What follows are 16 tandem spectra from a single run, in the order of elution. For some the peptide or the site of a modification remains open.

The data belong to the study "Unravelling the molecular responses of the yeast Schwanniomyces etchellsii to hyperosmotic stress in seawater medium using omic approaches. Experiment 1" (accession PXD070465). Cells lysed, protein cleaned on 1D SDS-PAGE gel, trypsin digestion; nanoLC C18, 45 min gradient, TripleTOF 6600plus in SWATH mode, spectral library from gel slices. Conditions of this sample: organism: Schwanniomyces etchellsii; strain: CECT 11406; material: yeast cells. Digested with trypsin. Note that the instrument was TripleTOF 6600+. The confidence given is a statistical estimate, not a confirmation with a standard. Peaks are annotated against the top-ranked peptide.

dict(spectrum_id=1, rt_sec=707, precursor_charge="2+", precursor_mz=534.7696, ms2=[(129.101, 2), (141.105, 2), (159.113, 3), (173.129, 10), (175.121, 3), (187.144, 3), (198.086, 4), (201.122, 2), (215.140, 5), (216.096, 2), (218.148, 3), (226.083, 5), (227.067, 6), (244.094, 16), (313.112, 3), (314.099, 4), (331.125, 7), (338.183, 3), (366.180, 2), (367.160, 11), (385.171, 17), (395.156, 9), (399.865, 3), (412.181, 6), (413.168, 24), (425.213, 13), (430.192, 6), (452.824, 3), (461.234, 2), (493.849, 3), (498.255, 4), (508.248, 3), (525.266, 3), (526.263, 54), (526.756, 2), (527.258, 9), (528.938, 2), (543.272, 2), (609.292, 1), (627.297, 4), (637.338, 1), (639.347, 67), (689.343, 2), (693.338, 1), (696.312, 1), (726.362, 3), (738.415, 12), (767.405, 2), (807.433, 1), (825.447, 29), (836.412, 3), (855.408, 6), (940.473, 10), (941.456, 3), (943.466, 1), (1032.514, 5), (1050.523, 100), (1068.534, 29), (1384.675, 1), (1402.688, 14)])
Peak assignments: y(1) (175.121) | IT-CO internal (187.144) | IT internal (215.140) | a(2) (216.096) | b(2)-H2O (226.083) | b(2)-NH3 (227.067) | b(2) (244.094) | b(3)-H2O (313.112) | b(3)-NH3 (314.099) | b(3) (331.125) | y(2) (338.183) | b(4)-H2O (412.181) | b(4)-NH3 (413.168) | y(3) (425.213) | b(4) (430.192) | y(4)-H2O (508.248) | b(5)-H2O (525.266) | y(4) (526.263) | b(5) (543.272) | b(6)-NH3 (627.297) | y(5) (639.347) | y(6) (738.415) | y(7)-H2O (807.433) | y(7) (825.447) | y(8) (940.473) | p (1068.534)
Likeliest peptide: QDSVITSYR
How sure: very strong, 99%
Chemical formula: C45H73N13O17
Share of listed intensity explained: 57%
Bond coverage: 8 of 8
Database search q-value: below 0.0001

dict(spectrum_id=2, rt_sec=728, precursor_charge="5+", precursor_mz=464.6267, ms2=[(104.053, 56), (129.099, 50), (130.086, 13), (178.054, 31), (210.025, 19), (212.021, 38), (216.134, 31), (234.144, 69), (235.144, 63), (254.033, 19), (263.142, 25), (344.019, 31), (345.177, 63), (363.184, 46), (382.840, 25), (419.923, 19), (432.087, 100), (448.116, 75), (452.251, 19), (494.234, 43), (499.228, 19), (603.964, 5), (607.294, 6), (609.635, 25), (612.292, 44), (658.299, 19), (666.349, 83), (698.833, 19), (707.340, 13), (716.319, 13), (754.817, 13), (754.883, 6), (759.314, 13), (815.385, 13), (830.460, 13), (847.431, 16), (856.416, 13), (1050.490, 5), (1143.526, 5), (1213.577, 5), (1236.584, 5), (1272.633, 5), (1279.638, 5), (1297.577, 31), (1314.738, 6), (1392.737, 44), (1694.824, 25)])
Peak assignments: immonium M (104.053) | y(1)-NH3 (130.086) | y(2)-H2O (216.134) | y(2) (234.144) | y(3)-H2O (345.177) | y(3) (363.184) | y(4) (494.234) | b(9)-NH3++ (499.228) | y(16)+++ (607.294) | b(12)-NH3++ (698.833) | b(12)++ (707.340) | b(13)-H2O++ (754.883) | b(15)-H2O++ (847.431) | b(15)++ (856.416) | b(11)-NH3 (1297.577) | b(15)-NH3 (1694.824)
Likeliest peptide: QKDQVDGKDYHVLANNMESK
How sure: strong, 90%
Chemical formula: C97H155N29O35S
Share of listed intensity explained: 36%
Bond coverage: 6 of 19
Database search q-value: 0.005

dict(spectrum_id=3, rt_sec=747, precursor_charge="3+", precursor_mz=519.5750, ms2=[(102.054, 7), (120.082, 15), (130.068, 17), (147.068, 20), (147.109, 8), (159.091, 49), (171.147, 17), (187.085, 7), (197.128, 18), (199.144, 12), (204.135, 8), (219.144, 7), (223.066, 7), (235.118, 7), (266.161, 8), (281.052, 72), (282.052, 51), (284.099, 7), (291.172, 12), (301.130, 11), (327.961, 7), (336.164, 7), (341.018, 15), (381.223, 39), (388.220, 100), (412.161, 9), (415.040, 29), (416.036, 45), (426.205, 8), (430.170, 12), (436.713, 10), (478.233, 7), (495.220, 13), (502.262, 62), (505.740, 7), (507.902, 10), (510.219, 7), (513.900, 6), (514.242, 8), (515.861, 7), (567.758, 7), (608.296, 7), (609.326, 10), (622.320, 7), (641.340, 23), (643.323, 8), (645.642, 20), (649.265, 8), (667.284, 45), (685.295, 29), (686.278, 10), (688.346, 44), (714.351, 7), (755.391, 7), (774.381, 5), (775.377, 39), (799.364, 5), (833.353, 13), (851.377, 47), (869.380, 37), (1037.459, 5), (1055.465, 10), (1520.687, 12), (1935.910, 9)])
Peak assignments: a(1) (102.054) | immonium W (159.091) | y(2) (204.135) | HP internal (235.118) | y(3) (291.172) | YH internal (301.130) | y(6)-NH3++ (336.164) | y(4) (388.220) | b(3)-H2O (412.161) | b(3) (430.170) | y(8)++ (436.713) | y(5) (502.262) | p-NH3+++ (513.900) | b(6)-H2O (667.284) | b(6) (685.295) | y(6) (688.346) | y(13)++ (714.351) | y(7) (775.377) | b(8)-H2O (851.377) | b(8) (869.380) | b(9)-H2O (1037.459) | b(9) (1055.465)
Likeliest peptide: EYHPTGPSWNPSGK
How sure: very strong, 99%
Chemical formula: C70H97N19O22
Share of listed intensity explained: 48%
Bond coverage: 9 of 13
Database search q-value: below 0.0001

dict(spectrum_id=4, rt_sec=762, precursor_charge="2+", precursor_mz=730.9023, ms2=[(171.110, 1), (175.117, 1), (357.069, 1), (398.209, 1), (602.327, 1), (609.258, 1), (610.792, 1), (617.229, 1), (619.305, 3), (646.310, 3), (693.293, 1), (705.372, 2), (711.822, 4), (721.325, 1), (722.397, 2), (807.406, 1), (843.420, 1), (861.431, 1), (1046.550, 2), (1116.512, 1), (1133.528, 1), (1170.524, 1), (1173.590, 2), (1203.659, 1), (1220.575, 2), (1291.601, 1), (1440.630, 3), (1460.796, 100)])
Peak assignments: y(1) (175.117) | y(10)++ (602.327) | b(6) (705.372) | b(10) (1173.590)
Likeliest peptide: TRPHVNPEEIIR
How sure: strong, 90%
Chemical formula: C63H105N21O19
Share of listed intensity explained: 5%
Bond coverage: 4 of 11
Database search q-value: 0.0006

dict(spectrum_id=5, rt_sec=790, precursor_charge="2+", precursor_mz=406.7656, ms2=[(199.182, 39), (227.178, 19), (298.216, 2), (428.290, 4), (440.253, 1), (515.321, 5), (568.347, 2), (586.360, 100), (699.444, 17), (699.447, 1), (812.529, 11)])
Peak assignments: a(2) (199.182) | b(2) (227.178) | b(3) (298.216) | y(4) (428.290) | y(5) (515.321) | y(6)-H2O (568.347) | y(6) (586.360) | y(7) (699.444) | p (812.529)
Likeliest peptide: IIASPLAK
How sure: very strong, 99%
Chemical formula: C38H69N9O10
Share of listed intensity explained: 99%
Bond coverage: 4 of 7
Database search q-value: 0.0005

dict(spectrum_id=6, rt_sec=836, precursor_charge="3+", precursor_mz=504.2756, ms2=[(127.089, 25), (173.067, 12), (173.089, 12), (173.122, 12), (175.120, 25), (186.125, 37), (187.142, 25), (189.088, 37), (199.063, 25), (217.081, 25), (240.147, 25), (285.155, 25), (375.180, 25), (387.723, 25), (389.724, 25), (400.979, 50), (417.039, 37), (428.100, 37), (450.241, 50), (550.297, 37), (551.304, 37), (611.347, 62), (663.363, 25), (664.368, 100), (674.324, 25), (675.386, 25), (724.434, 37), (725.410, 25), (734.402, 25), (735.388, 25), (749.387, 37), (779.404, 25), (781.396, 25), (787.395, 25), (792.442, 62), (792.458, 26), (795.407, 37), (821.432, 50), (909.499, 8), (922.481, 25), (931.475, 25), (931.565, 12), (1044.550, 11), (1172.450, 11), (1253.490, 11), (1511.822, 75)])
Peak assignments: y(1) (175.120) | y(5) (663.363) | y(6) (734.402) | y(7) (821.432) | b(10)-NH3 (1044.550)
Likeliest peptide: HDKPIVSANVFQR
How sure: strong, 90%
Chemical formula: C67H107N21O19
Share of listed intensity explained: 9%
Bond coverage: 4 of 12
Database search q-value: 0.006

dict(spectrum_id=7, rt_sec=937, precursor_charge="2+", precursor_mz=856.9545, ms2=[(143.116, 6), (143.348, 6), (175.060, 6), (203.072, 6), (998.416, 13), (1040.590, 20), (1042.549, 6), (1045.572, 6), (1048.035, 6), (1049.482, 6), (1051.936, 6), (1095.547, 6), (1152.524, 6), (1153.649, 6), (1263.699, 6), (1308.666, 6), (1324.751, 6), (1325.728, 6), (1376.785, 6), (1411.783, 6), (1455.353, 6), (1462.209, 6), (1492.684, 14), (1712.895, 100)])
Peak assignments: y(9) (1040.590) | y(12) (1324.751) | y(13) (1411.783) | p (1712.895)
Likeliest peptide: DSVSGNIGMHKDLVLK
How sure: weak, 60%

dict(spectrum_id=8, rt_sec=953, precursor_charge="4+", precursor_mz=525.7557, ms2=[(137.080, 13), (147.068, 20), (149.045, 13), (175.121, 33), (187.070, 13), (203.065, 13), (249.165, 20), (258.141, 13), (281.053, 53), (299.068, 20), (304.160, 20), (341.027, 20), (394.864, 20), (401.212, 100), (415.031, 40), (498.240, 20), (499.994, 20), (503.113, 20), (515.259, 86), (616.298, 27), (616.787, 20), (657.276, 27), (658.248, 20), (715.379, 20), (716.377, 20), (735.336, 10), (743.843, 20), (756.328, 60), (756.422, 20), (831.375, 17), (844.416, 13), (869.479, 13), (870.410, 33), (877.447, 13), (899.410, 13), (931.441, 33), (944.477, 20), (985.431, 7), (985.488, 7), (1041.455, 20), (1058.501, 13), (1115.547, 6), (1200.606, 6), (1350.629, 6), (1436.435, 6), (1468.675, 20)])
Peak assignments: y(1) (175.121) | b(2) (187.070) | y(2) (304.160) | y(3) (401.212) | y(4)-NH3 (498.240) | y(4) (515.259) | y(11)++ (616.298) | b(6) (657.276) | y(6) (715.379) | b(14)-NH3++ (735.336) | b(14)++ (743.843) | b(7) (756.328) | y(7) (844.416) | y(8) (931.441) | b(10) (1041.455) | b(14)-H2O (1468.675)
Likeliest peptide: DAFHDAVIDGKSETVNPER
How sure: very strong, 99%
Chemical formula: C89H138N26O33
Share of listed intensity explained: 50%
Bond coverage: 13 of 18
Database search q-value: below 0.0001

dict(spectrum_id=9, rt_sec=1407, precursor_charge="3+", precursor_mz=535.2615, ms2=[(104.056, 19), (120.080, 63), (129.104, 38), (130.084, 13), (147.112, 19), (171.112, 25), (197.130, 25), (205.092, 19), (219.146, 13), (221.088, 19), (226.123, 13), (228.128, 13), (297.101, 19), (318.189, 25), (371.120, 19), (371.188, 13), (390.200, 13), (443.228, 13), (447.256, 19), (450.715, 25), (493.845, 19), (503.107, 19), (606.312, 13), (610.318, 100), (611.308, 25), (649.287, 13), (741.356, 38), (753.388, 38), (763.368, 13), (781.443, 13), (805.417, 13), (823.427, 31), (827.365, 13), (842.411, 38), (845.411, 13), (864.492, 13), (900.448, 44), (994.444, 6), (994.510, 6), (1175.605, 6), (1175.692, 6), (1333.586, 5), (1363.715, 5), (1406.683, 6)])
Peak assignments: immonium M (104.056) | y(1)-NH3 (130.084) | y(1) (147.112) | y(6)++ (371.188) | y(4) (447.256) | y(5) (610.318) | b(6) (649.287) | y(6) (741.356) | y(7) (842.411) | b(8)-H2O (845.411) | b(9) (994.444) | y(9)-H2O (994.510)
Likeliest peptide: ELGEYGLTMYTQAK
How sure: strong, 90%
Chemical formula: C71H110N16O24S
Share of listed intensity explained: 32%
Bond coverage: 6 of 13
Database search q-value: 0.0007

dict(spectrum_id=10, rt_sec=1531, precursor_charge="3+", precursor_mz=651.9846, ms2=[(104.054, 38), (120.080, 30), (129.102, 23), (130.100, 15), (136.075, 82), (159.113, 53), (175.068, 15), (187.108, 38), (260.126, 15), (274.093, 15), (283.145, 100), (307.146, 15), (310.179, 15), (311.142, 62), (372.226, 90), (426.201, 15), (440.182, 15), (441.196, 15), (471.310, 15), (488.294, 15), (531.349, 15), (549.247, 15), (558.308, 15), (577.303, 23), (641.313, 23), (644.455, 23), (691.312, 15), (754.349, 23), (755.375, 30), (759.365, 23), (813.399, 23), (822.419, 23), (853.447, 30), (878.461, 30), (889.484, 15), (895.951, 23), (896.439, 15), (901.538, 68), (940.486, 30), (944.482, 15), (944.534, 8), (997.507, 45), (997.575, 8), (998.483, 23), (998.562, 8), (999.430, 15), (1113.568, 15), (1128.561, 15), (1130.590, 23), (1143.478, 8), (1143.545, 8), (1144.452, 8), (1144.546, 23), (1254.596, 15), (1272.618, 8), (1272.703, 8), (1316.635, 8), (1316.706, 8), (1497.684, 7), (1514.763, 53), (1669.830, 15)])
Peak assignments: immonium F (120.080) | y(1)-H2O (129.102) | immonium Y (136.075) | a(2) (283.145) | b(2) (311.142) | y(3) (372.226) | b(3) (440.182) | y(13)-H2O++ (813.399) | y(13)++ (822.419) | y(14)++ (895.951) | y(9)-NH3 (1113.568) | y(9) (1130.590) | y(12) (1514.763)
Likeliest peptide: YFEPTWWDETKVPQK
How sure: strong, 90%
Chemical formula: C94H128N20O26
Share of listed intensity explained: 38%
Bond coverage: 5 of 14
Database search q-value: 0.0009

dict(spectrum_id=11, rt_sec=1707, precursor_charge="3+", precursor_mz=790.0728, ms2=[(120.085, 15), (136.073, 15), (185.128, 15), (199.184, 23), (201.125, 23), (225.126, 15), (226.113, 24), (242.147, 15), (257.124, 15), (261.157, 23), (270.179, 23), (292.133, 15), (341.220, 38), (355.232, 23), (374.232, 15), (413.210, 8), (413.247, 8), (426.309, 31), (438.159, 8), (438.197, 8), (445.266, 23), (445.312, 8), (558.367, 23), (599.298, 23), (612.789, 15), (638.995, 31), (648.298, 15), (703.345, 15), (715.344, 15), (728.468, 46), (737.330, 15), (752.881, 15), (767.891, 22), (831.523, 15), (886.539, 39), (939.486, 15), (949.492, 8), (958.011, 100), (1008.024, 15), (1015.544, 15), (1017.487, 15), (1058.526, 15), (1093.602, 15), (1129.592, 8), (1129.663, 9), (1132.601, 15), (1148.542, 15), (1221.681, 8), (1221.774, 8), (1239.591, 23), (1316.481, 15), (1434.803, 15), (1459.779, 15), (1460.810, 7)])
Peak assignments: immonium Y (136.073) | b(2) (201.125) | y(2) (261.157) | y(5) (558.367) | b(6) (599.298) | y(7) (728.468) | y(15)-NH3++ (752.881) | y(9) (886.539) | b(11)-H2O (1058.526) | b(12) (1239.591)
Likeliest peptide: ISSDPVFTASAYNEGTGIIAINK
How sure: strong, 90%
Chemical formula: C105H166N26O36
Share of listed intensity explained: 24%
Bond coverage: 7 of 22
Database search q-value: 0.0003

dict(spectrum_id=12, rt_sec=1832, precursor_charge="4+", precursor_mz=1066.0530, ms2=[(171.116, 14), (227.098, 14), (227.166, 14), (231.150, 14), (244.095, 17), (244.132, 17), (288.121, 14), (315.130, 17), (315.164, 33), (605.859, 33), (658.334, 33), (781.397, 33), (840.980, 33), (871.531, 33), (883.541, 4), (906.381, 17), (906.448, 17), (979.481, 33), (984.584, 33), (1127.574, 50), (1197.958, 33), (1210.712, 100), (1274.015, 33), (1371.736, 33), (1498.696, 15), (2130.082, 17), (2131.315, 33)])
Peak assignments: GEQ internal (315.130) | y(11)++ (605.859) | y(15)++ (840.980) | y(8) (871.531) | y(11) (1210.712)
Likeliest peptide: IKSNLDVLPDGNSDELGEQHSFGKIELDPELLSALDKPK
How sure: weak, 60%

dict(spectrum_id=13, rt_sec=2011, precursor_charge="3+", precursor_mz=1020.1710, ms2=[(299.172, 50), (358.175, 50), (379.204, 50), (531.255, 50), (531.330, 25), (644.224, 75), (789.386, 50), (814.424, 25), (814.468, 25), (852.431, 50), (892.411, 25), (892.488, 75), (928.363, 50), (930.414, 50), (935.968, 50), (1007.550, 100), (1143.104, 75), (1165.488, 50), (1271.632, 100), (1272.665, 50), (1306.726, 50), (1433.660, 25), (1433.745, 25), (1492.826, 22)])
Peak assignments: y(3) (379.204) | b(6)-NH3 (644.224) | y(8) (892.488) | b(9) (930.414) | b(18)-H2O++ (935.968) | y(21)++ (1143.104) | y(11) (1271.632) | y(26)-H2O++ (1433.745)
Likeliest peptide: SSDNQEIGVFKVEPGISTYDDLALTGFR
How sure: weak, 60%

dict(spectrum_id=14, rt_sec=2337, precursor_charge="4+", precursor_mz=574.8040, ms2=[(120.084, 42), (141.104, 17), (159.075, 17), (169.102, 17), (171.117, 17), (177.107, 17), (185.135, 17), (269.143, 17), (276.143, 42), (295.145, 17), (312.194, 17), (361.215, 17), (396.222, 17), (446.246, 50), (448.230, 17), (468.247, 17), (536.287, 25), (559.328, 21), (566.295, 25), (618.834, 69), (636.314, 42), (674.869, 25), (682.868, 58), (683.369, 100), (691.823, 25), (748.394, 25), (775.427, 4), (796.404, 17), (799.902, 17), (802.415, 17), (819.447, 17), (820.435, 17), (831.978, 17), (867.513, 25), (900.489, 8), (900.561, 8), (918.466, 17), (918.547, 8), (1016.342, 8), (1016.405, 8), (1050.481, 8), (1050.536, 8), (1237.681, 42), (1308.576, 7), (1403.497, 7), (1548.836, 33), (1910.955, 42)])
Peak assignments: immonium F (120.084) | b(2) (159.075) | y(8)++ (468.247) | y(11)++ (618.834) | y(12)++ (682.868) | b(7) (748.394) | b(8) (819.447) | y(8)-NH3 (918.466) | y(14) (1548.836)
Likeliest peptide: TGEYLALALQSTLNQFTGGRR
How sure: strong, 90%
Chemical formula: C100H162N30O32
Share of listed intensity explained: 27%
Bond coverage: 6 of 20
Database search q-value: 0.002

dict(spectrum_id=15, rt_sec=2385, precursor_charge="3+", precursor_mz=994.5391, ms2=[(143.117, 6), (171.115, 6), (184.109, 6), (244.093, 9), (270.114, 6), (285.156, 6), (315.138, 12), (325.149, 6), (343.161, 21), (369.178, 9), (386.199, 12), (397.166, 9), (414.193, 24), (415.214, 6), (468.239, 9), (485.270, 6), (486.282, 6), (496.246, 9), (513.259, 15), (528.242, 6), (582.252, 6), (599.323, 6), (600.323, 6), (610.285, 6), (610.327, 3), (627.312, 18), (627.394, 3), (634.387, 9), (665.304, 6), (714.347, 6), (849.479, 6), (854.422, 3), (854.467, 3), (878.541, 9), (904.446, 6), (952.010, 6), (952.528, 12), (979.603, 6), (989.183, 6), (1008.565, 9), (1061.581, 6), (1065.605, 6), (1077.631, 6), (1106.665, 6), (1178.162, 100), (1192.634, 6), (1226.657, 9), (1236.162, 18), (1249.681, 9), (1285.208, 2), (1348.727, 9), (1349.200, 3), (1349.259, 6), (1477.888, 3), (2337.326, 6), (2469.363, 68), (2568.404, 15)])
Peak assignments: a(2) (143.117) | b(2) (171.115) | NE internal (244.093) | b(3) (285.156) | NEV-H2O internal (325.149) | NEV internal (343.161) | b(4)-NH3 (397.166) | b(4) (414.193) | a(5) (485.270) | b(5)-NH3 (496.246) | b(5) (513.259) | b(6)-NH3 (610.285) | b(6) (627.312) | y(6) (634.387) | y(19)++ (952.010) | y(20)++ (1008.565) | b(10)-H2O (1061.581) | y(10) (1077.631) | y(23)++ (1178.162) | y(11) (1192.634) | y(24)-NH3++ (1226.657) | y(12) (1249.681) | y(13) (1348.727) | y(23)-H2O (2337.326) | y(24) (2469.363) | y(25) (2568.404)
Likeliest peptide: VANEVNPEILGGLVVEVGDKTVDLSISSK
How sure: strong, 90%
Chemical formula: C130H221N33O46
Share of listed intensity explained: 66%
Bond coverage: 12 of 28
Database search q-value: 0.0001

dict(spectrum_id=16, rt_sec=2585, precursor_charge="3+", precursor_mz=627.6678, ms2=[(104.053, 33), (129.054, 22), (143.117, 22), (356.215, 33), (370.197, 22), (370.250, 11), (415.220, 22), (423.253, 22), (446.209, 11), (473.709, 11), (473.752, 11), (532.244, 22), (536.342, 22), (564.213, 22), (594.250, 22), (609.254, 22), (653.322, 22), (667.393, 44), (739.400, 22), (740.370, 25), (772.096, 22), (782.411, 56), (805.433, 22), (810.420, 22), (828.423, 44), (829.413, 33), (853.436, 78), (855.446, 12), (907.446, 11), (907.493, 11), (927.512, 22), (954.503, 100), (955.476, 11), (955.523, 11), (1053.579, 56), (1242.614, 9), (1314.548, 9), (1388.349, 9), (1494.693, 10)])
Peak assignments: immonium M (104.053) | LLE internal (356.215) | y(3) (423.253) | y(4) (536.342) | y(5) (667.393) | b(7)-NH3 (740.370) | y(6) (782.411) | b(8)-H2O (810.420) | b(8) (828.423) | y(7) (853.436) | b(9) (927.512) | y(8) (954.503) | y(9) (1053.579)
Likeliest peptide: QALLEAMAVTADMLYIK
How sure: strong, 90%
Chemical formula: C84H141N19O25S2
Share of listed intensity explained: 56%
Bond coverage: 7 of 16
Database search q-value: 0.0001